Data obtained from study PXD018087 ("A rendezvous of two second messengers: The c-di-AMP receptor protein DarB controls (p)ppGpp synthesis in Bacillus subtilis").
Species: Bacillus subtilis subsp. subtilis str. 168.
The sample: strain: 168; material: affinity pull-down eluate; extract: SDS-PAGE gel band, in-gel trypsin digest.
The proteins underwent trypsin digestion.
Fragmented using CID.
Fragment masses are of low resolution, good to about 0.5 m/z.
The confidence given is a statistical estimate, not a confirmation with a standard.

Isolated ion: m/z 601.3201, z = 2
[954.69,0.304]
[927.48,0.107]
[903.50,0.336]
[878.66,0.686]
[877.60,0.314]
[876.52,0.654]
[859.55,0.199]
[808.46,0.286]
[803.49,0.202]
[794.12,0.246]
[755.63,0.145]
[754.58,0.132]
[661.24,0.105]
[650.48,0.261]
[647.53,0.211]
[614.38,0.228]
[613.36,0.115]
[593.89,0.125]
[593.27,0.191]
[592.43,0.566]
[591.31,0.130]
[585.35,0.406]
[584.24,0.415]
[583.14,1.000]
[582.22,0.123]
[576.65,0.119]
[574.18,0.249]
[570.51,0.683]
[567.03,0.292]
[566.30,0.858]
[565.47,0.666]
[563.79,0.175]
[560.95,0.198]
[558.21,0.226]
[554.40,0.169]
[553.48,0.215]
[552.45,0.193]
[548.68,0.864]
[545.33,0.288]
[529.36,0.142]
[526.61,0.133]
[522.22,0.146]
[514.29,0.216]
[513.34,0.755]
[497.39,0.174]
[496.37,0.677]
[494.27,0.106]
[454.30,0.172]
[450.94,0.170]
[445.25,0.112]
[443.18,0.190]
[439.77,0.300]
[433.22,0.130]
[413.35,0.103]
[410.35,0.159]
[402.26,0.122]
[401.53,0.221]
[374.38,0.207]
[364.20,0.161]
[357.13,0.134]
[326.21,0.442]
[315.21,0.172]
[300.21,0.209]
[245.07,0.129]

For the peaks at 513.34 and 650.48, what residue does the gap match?
Between the peaks lies a gap of 137.14, matching histidine (H), for which the residue mass is 137.06.

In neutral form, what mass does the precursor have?
From (m/z − 1.00728) × 2 we get 1200.626 Da.

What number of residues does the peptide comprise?
It has 10 residues.

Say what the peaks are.
513.34: y4, 650.48: y5, 876.52: y7, 326.21: b3, 552.45: b5, 592.43: precursor-H2O^2, 514.29: y4 M+1, 877.60: y7 M+1

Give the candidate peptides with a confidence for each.
1. PIDPEHPIQR (near certain, 98%)

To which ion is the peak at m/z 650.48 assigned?
That's y5 at m/z 650.48, in other words the last 5 residues (HPIQR), charge 1+.

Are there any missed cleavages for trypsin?
None.

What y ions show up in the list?
y4, y5 and y7.

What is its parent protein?
Surfactin synthase subunit 1 (srfAA, P27206), residues 1584 to 1593.